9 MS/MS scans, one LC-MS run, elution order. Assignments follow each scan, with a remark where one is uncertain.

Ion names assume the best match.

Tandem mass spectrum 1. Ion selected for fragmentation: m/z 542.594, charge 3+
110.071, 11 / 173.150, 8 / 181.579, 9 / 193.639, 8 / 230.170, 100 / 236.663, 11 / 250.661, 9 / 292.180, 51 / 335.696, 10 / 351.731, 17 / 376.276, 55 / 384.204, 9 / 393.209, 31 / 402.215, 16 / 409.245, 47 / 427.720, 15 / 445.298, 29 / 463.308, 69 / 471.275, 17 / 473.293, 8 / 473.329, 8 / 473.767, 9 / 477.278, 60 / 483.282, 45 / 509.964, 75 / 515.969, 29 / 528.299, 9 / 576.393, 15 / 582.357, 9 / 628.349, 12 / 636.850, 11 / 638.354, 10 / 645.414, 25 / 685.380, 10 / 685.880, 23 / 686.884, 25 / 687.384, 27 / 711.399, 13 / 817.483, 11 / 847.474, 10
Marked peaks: y1 +K[TMT6plex] (376.276), y2 +S (463.308), y3 +L (576.393), b1^2 +[TMT6plex]-R (193.639), b2^2 +N (250.661), y2-H2O (445.298), y4-H3PO4 (645.414), y6-H3PO4 (847.474), b3-H3PO4^2 (292.180), b4-H3PO4^2 (335.696), b5-H3PO4^2 (393.209), tag ion (230.170)
Call: [TMT6plex]-RNT[Phospho]SDS[Phospho]LSK[TMT6plex] - confident, 98%
Monoisotopic mass: 1624.7629 Da
Backbone bonds with an ion: 5 of 8
Organism: Plasmodium falciparum
Measured neutral mass: 1624.760 Da
Order taken from the database: T3-S6

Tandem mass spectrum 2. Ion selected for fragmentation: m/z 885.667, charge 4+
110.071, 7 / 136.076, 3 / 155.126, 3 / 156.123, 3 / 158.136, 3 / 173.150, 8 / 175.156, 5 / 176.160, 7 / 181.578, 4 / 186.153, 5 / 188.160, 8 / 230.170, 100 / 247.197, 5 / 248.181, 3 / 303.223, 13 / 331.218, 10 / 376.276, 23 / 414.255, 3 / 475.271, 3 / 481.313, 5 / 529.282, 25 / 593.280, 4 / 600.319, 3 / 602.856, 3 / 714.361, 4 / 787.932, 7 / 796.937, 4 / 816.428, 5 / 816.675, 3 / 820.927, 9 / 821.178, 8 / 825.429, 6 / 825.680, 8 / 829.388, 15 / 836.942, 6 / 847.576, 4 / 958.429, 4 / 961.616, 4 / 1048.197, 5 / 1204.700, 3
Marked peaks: y1 +K[TMT6plex] (376.276), y3 +NK[TMT6plex] (847.576), y4 +N (961.616), y4^2 (481.313), y6 +NE (1204.700), y6^2 (602.856), b1 +[TMT6plex]-T (331.218), b3 +M[Oxidation]D (593.280), b2-CH4SO (414.255), b3-CH4SO (529.282), b4-CH4SO (600.319), b5-CH4SO (714.361), b6-CH4SO (829.388), b7-CH4SO (958.429), a1 (303.223), immonium Y (136.076), tag ion (230.170)
Call: [TMT6plex]-TM[Oxidation]DANDES[Phospho]YK[TMT6plex]TS[Phospho]EQTNENNK[TMT6plex]K[TMT6plex] - unlikely, 15%; [TMT6plex]-TM[Oxidation]DANDESYK[TMT6plex]T[Phospho]S[Phospho]EQTNENNK[TMT6plex]K[TMT6plex] - unlikely, 10%; [TMT6plex]-TM[Oxidation]DANDES[Phospho]YK[TMT6plex]TSEQT[Phospho]NENNK[TMT6plex]K[TMT6plex] - unlikely, 10%; [TMT6plex]-TM[Oxidation]DANDESY[Phospho]K[TMT6plex]TS[Phospho]EQTNENNK[TMT6plex]K[TMT6plex] - unlikely, 10%; something unlisted - possible, 55%
Measured neutral mass: 3538.639 Da

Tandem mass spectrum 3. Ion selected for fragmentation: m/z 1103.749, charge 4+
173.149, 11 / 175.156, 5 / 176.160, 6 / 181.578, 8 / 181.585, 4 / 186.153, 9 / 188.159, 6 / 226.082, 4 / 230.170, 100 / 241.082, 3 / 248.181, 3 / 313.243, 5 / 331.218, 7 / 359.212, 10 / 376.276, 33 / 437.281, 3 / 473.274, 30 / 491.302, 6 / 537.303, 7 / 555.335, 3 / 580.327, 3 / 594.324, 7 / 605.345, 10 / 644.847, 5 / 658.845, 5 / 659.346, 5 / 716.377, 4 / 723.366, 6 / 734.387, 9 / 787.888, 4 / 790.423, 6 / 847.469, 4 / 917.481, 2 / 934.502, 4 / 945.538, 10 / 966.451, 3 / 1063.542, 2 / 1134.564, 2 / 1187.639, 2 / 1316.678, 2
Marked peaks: y1 +K[TMT6plex] (376.276), y2 +D (491.302), y3 +N (605.345), y4 +E (734.387), y5 +I (847.469), y6 +S (934.502), y7 +E (1063.542), b1 +[TMT6plex]-E (359.212), b4 +K[TMT6plex]ND (945.538), b4^2 (473.274), b5^2 +Q (537.303), b6 +N (1187.639), b6^2 (594.324), b7 +E (1316.678), b7^2 (658.845), b8^2 +E (723.366), b9^2 +E (787.888), b12^2 +QND (966.451), y4-H2O (716.377), y6-NH3 (917.481), a1 (331.218), tag ion (230.170), b7^2 M+1 (659.346)
Call: [TMT6plex]-EK[TMT6plex]NDQNEEEQNDEPT[Phospho]NK[TMT6plex]NS[Phospho]EEESIENDK[TMT6plex] - confident, 98%
Monoisotopic mass: 4410.9673 Da
Backbone bonds with an ion: 15 of 27
Organism: Plasmodium falciparum
Measured neutral mass: 4410.967 Da
Order taken from the database: K2-D4, Q10-D12, E13-E21

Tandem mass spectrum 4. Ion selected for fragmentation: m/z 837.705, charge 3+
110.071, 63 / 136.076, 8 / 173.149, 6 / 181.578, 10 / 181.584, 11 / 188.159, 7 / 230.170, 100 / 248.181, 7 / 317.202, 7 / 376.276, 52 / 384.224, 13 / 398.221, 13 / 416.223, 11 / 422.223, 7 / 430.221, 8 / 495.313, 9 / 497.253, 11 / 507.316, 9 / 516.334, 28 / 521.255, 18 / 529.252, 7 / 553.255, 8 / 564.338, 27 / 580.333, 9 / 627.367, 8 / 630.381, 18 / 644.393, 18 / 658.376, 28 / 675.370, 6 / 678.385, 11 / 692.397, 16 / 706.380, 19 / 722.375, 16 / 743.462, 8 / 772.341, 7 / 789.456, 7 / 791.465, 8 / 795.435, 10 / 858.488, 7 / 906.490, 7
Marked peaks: y1 +K[TMT6plex] (376.276), y2 +M (507.316), y3 +G (564.338), y4 +Q (692.397), y5 +V (791.465), y6 +D (906.490), y4-NH3 (675.370), b4-H3PO4 (722.375), b5-H3PO4^2 (430.221), immonium H (110.071), immonium Y (136.076), tag ion (230.170)
Call: [TMT6plex]-M[Oxidation]LS[Phospho]YHM[Oxidation]DEQEDVQGMK[TMT6plex] - confident, 98%
Monoisotopic mass: 2510.0934 Da
Backbone bonds with an ion: 6 of 15
Organism: Plasmodium falciparum
Measured neutral mass: 2510.093 Da
Order taken from the database: M1-E10

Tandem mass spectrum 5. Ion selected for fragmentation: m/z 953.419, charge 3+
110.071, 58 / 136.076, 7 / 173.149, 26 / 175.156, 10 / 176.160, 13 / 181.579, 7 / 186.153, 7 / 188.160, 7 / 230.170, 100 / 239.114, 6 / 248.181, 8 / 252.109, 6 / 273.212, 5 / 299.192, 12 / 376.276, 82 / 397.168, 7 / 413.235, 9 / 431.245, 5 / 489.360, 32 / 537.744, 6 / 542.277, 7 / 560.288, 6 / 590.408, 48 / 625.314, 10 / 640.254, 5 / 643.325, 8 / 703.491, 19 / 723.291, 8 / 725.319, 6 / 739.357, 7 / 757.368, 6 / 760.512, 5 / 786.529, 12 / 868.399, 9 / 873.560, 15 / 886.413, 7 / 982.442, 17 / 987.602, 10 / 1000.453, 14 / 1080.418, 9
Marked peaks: y1 +K[TMT6plex] (376.276), y2 +I (489.360), y3 +T (590.408), y4 +I (703.491), b1 +[TMT6plex]-S[Phospho] (397.168), b3 +NE (640.254), y5-CH4SO (786.529), y6-CH4SO (873.560), y7-CH4SO (987.602), b2-H3PO4 (413.235), b3-H3PO4 (542.277), b4-H3PO4 (643.325), b4-H2O (723.291), b5-H3PO4 (757.368), b6-H3PO4 (886.413), b7-H3PO4 (1000.453), b7-H2O (1080.418), internal-HT (239.114), internal-NH (252.109), immonium H (110.071), immonium Y (136.076), tag ion (230.170)
Call: [TMT6plex]-S[Phospho]NETNENHTNNY[Phospho]NSM[Oxidation]ITIK[TMT6plex] - possible, 45%; [TMT6plex]-S[Phospho]NETNENHTNNYNS[Phospho]M[Oxidation]ITIK[TMT6plex] - unlikely, 30%; [TMT6plex]-S[Phospho]NETNENHT[Phospho]NNYNSM[Oxidation]ITIK[TMT6plex] - unlikely, 20%
Organism: Plasmodium falciparum
Measured neutral mass: 2857.235 Da

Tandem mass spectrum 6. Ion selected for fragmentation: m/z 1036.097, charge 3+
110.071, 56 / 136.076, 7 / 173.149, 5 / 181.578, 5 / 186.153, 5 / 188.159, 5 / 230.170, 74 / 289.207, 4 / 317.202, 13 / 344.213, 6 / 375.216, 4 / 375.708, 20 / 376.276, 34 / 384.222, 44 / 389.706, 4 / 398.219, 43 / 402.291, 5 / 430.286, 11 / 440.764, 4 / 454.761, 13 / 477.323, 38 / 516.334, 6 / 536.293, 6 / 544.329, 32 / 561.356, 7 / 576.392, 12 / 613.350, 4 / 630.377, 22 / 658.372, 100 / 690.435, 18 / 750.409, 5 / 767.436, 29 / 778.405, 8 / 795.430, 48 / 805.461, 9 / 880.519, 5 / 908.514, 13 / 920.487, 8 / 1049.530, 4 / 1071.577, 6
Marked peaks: y1 +K[TMT6plex] (376.276), y2 +T (477.323), y3 +V (576.392), y4 +N (690.435), y5 +D (805.461), y6 +D (920.487), y7 +E (1049.530), b1 +[TMT6plex]-S (317.202), b2 +L (430.286), b3 +N (544.329), b4 +N (658.372), b5 +H (795.430), b5^2 (398.219), b6 +I (908.514), b6^2 (454.761), b7 +Y (1071.577), b7^2 (536.293), b5-NH3 (778.405), b5-NH3^2 (389.706), a1 (289.207), a2 (402.291), a3 (516.334), a4 (630.377), a5 (767.436), a6 (880.519), immonium H (110.071), immonium Y (136.076), tag ion (230.170)
Call: [TMT6plex]-SLNNHIYC[Carbamidomethyl]S[Phospho]M[Oxidation]SES[Phospho]EEDDNVTK[TMT6plex] - unlikely, 35%; [TMT6plex]-SLNNHIYC[Carbamidomethyl]S[Phospho]M[Oxidation]S[Phospho]ESEEDDNVTK[TMT6plex] - unlikely, 35%; [TMT6plex]-SLNNHIYC[Carbamidomethyl]SM[Oxidation]S[Phospho]ES[Phospho]EEDDNVTK[TMT6plex] - unlikely, 25%
Organism: Plasmodium falciparum
Measured neutral mass: 3105.269 Da

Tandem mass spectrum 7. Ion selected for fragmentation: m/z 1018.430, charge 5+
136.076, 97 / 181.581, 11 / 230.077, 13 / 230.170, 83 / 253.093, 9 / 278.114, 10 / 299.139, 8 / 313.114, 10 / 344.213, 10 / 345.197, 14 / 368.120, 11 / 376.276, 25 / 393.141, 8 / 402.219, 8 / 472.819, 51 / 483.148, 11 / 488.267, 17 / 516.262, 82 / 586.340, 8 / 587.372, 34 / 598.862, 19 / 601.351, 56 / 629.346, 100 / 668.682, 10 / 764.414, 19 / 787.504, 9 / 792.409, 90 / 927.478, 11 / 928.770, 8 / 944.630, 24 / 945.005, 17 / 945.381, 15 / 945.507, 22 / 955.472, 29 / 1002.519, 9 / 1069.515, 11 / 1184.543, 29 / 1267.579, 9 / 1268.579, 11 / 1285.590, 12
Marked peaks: y1 +K[TMT6plex] (376.276), y3 +PN (587.372), y4 +K[TMT6plex] (944.630), y4^2 (472.819), y6^2 +HD (598.862), y12^2 (945.005), y13^2 +D (1002.519), y13^3 (668.682), b1 +[TMT6plex]-D (345.197), b2 +G (402.219), b3 +N (516.262), b4 +I (629.346), b5 +Y (792.409), b6 +Y (955.472), b7 +N (1069.515), b8 +D (1184.543), b9 +T (1285.590), b9-H2O (1267.579), a3 (488.267), a4 (601.351), a5 (764.414), a6 (927.478), internal-ND (230.077), internal-DH (253.093), internal-YN (278.114), internal-DHD (368.120), internal-YND (393.141), immonium Y (136.076), tag ion (230.170), y12^2 M+1 (945.507), b9-H2O M+1 (1268.579)
Call: [TMT6plex]-DGNIYYNDTINDS[Phospho]S[Phospho]NDDYGEDEADDGYNSRDHDK[TMT6plex]PNK[TMT6plex] - possible, 40%; [TMT6plex]-DGNIYYNDTINDS[Phospho]SNDDY[Phospho]GEDEADDGYNSRDHDK[TMT6plex]PNK[TMT6plex] - unlikely, 20%; [TMT6plex]-DGNIYYNDTINDSS[Phospho]NDDY[Phospho]GEDEADDGYNSRDHDK[TMT6plex]PNK[TMT6plex] - unlikely, 20%; something unlisted - unlikely, 20%
Measured neutral mass: 5087.114 Da

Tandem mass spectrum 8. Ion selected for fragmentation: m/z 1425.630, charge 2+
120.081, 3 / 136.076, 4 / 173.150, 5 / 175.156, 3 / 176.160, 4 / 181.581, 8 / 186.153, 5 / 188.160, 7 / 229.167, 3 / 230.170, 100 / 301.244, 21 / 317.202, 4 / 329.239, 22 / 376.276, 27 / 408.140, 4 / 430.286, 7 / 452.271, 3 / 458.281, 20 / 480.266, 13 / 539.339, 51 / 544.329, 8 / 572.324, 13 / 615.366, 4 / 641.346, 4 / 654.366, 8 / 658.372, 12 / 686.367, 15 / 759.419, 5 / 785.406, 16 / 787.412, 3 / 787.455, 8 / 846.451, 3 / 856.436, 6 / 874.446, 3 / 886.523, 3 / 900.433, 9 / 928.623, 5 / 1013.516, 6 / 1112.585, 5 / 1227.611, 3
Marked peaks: y1 +K[TMT6plex] (376.276), y2 +Y (539.339), y3 +D (654.366), y4 +M (785.406), y5 +D (900.433), y6 +I (1013.516), y7 +V (1112.585), y8 +D (1227.611), b1 +[TMT6plex]-V (329.239), b2 +E (458.281), b3 +N (572.324), b4 +N (686.367), b5 +T (787.412), b6 +S (874.446), b6-H2O (856.436), a1 (301.244), a2 (430.286), a3 (544.329), a4 (658.372), a5 (759.419), a6 (846.451), internal-YED (408.140), immonium Y (136.076), tag ion (230.170)
Call: [TMT6plex]-VENNTSM[Oxidation]T[Phospho]EYEDVIDMDYK[TMT6plex] - possible, 60%; [TMT6plex]-VENNTSM[Oxidation]TEY[Phospho]EDVIDMDYK[TMT6plex] - unlikely, 30%; [TMT6plex]-VENNTS[Phospho]M[Oxidation]TEYEDVIDMDYK[TMT6plex] - unlikely, 10%
Organism: Plasmodium falciparum
Measured neutral mass: 2849.245 Da

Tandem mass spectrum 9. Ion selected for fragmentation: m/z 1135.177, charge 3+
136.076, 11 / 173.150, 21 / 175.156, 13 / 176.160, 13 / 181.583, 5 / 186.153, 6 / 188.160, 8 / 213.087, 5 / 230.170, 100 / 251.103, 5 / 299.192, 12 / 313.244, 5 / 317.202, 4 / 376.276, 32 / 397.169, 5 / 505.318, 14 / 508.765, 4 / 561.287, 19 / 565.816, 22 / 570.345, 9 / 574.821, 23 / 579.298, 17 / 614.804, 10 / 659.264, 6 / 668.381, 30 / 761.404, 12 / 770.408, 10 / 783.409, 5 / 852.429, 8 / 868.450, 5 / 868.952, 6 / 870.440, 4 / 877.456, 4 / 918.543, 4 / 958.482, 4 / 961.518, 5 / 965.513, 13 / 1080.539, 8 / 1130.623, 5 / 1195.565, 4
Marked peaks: y1 +K[TMT6plex] (376.276), y2 +E (505.318), y3 +Y (668.381), y4 +D (783.409), b1 +[TMT6plex]-S[Phospho] (397.169), b3 +FD (659.264), b4^2 +K[TMT6plex] (508.765), b6^2 +PD (614.804), y5-H3PO4 (852.429), y6-H3PO4 (965.513), y7-H3PO4 (1080.539), y8-H3PO4 (1195.565), b3-H3PO4 (561.287), b4-H3PO4 (918.543), b6-H3PO4 (1130.623), b6-H3PO4^2 (565.816), b9-H3PO4^2 (761.404), b11-H3PO4^2 (868.450), internal-PD (213.087), internal-DK[TMT6plex]P (570.345), immonium Y (136.076), tag ion (230.170), b11-H3PO4^2 M+1 (868.952)
Call: [TMT6plex]-S[Phospho]FDK[TMT6plex]PDIYDVDYNDDIS[Phospho]DYEK[TMT6plex] - confident, 99%
Monoisotopic mass: 3402.5078 Da
Backbone bonds with an ion: 8 of 20
Organism: Plasmodium falciparum
Measured neutral mass: 3402.509 Da
Order taken from the database: F2-D3, P5-D6, I7-S17

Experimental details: Sampled organism(s): Plasmodium falciparum 3D7. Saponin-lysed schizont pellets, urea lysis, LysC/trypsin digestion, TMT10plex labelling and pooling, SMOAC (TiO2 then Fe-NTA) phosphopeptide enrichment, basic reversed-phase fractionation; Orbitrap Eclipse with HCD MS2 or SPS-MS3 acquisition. The sample: strain: 3D7 DiCre PP7-HA:loxP; material: schizonts (saponin-lysed parasite pellet); medium: RPMI 1640 with Albumax II in human erythrocytes; extract: SMOAC phosphopeptide enrichment, basic reversed-phase fractionation; tmt channels: vehicle (DMSO) vs rapamycin-induced PP7 disruption, 5 each; fraction: fraction 4. enzyme=trypsin. The instrument was Orbitrap Eclipse, and the fragmentation method was HCD.